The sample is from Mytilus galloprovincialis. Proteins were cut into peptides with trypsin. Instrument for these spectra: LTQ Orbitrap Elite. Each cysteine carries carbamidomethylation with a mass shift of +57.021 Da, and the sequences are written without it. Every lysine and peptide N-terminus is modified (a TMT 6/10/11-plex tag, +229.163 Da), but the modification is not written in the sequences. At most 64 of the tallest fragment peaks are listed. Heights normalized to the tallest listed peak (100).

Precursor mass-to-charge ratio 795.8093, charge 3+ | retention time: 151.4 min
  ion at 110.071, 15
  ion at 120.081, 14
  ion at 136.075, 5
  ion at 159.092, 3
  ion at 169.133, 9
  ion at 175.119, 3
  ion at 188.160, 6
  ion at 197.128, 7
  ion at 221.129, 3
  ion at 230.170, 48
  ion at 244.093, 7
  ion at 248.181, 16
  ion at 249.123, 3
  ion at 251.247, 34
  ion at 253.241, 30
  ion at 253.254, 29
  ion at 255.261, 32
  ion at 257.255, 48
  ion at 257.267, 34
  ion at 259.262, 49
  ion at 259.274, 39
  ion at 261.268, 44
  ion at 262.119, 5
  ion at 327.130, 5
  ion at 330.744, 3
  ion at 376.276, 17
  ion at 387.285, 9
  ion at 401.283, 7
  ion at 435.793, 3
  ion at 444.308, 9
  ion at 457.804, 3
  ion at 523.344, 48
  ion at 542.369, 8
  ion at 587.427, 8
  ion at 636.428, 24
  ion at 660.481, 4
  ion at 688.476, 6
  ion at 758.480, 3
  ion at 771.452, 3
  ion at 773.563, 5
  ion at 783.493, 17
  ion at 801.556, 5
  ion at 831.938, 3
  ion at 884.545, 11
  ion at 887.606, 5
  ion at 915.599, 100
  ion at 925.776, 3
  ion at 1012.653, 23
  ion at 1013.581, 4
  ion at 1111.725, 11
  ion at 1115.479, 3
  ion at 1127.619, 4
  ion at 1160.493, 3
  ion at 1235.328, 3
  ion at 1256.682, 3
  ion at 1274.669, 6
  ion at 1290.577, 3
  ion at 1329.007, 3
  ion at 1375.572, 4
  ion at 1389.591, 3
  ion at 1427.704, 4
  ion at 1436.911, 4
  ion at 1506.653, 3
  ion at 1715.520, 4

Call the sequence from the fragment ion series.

Neutral mass 2384.406 Da (precursor m/z 795.8093, 3+).

y ions, from the C-terminus, starting at water plus a proton (19.018):
y1 376.276: +357.258 = K(+229.16)
y2 523.344: +147.068 = F
y3 636.428: +113.084 = L/I
y4 783.493: +147.065 = F
y5 884.545: +101.052 = T
y6 1013.581: +129.036 = E
y7 1127.619: +114.038 = N
From the final y ion to the full peptide (MH+): 1257.79 = unidentified residues

b series | from N-terminus | start H+ (1.007):
b1 587.427: +586.420 = K(+229.16) with the terminal +229.16
b2 688.476: +101.049 = T
b3 801.556: +113.080 = L/I
b4 915.599: +114.043 = N
b5 1012.653: +97.054 = P
b6 1111.725: +99.072 = V

Given the precursor mass, the b ion at 1111.725 and the y ion at 1127.619 break bonds that are 147.08 apart: F

Matched to KTLNPVFNETFIFK, 2384.408 Da calc. The ladders do not distinguish L from I.

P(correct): 0.99
What each peak is: b4 = 915.599 | y2 = 523.344 | tag ion = 230.170 | y3 = 636.428 | b5 = 1012.653 | y4 = 783.493 | y1 = 376.276 | F immonium = 120.081 | b6 = 1111.725 | y5 = 884.545 | b1 = 587.427 | b3++ = 401.283 | b2 = 688.476 | a3 = 773.563 | a4 = 887.606 | b3 = 801.556 | a2 = 660.481 | y7 = 1127.619 | y6 = 1013.581 | y8-H2O = 1256.682